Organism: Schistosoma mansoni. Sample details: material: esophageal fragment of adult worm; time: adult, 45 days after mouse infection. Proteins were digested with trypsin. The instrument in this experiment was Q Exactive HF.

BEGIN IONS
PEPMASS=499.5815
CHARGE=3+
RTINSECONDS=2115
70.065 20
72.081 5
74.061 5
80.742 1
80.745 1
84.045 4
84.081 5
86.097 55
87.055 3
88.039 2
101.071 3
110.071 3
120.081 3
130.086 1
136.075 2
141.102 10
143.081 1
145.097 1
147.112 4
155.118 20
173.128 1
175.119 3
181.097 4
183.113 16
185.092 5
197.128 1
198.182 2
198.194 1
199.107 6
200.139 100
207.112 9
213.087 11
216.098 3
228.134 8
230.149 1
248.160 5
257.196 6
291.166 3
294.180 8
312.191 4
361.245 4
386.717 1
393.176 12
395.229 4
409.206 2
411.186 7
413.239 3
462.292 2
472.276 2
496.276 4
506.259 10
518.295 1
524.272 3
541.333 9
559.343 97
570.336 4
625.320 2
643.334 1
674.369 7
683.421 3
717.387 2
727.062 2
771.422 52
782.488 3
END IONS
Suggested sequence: SFNTAASTAQNISGK
Estimated confidence: strong
Modifications: none | Chemical formula: C62H101N19O24 | Precursor mass error: -2.7 ppm | Share of listed intensity explained: 17% | Cleavages seen: 5 of 14 | Source protein: Putative synapsin (A0A3Q0KL50) | Residues: 153-167 | Measured neutral mass: 1495.723 Da | Residues whose order the peaks leave open: S1-T4, A5-T8, A9-Q10, N11-I12, S13-G14
Assignments: 74.06 y1++, 84.05 immonium Q-NH3, 84.08 immonium K-NH3, 86.10 immonium L/I, 87.06 immonium N, 101.07 immonium Q, 120.08 immonium F, 130.09 y1-NH3, 147.11 y1, 207.11 a2, 291.17 y3, 518.30 y5, 524.27 y11++, 717.39 y7
Probable second peptide in the scan: NIPDPTITK [z=2] - 228.13 b2, 248.16 y2, 361.25 y3, 462.29 y4, 559.34 y5, 674.37 y6, 771.42 y7